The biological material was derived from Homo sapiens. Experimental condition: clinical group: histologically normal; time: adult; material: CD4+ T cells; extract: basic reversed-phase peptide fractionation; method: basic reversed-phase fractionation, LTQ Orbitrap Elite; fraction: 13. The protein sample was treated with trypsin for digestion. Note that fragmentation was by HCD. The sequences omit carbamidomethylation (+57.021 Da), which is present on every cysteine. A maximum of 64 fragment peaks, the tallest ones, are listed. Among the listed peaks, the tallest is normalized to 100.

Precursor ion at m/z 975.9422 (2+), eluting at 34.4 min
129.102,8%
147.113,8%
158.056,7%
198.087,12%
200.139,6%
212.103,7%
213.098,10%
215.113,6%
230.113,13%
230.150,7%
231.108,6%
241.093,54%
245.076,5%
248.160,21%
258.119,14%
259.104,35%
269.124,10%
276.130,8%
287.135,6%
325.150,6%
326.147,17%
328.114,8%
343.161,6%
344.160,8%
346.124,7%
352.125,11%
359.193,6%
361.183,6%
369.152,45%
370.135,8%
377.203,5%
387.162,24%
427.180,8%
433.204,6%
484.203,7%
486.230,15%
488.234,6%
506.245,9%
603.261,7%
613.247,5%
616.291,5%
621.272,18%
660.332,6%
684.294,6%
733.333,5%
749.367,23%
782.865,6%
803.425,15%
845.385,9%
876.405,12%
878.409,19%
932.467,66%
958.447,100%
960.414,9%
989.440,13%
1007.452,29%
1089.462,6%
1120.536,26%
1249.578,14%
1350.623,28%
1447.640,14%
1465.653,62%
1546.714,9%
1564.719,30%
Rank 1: [+43.0058]-GGTQVDTEIEEKDEETK
Est. probability: 99%
PTMs: carbamylation on the N-terminus
Chemical formula: C78H127N21O37
Calculated mass: 1949.8702 Da
Error: -0.2 ppm
Explained intensity: 65%
From protein: Fibronectin type-III domain-containing protein 3A (FNDC3A, Q9Y2H6)
Organism: Homo sapiens
Stretches of unproven order: G1-G2
Matched peaks:
* 129.10 = y1-H2O
* 147.11 = y1
* 158.06 = b2
* 212.10 = internal TQ-H2O
* 230.11 = internal TQ
* 230.15 = y2-H2O
* 231.11 = a3
* 241.09 = b3-H2O
* 245.08 = internal DE
* 248.16 = y2
* 259.10 = b3
* 269.12 = internal GTQ-H2O
* 287.14 = internal GTQ
* 328.11 = internal DTE-H2O
* 343.16 = internal QVD
* 346.12 = internal DTE
* 359.19 = y3-H2O
* 369.15 = b4-H2O
* 370.14 = b4-NH3
* 377.20 = y3
* 387.16 = b4
* 486.23 = b5
* 488.23 = y4-H2O
* 506.25 = y4
* 603.26 = y5-H2O
* 616.29 = y10-H2O^2
* 621.27 = y5
* 684.29 = b7-H2O
* 733.33 = y12^2
* 749.37 = y6
* 782.87 = y13^2
* 878.41 = y7
* 989.44 = y8-H2O
* 1007.45 = y8
* 1120.54 = y9
* 1249.58 = y10
* 1350.62 = y11
* 1447.64 = y12-H2O
* 1465.65 = y12
* 1546.71 = y13-H2O
* 1564.72 = y13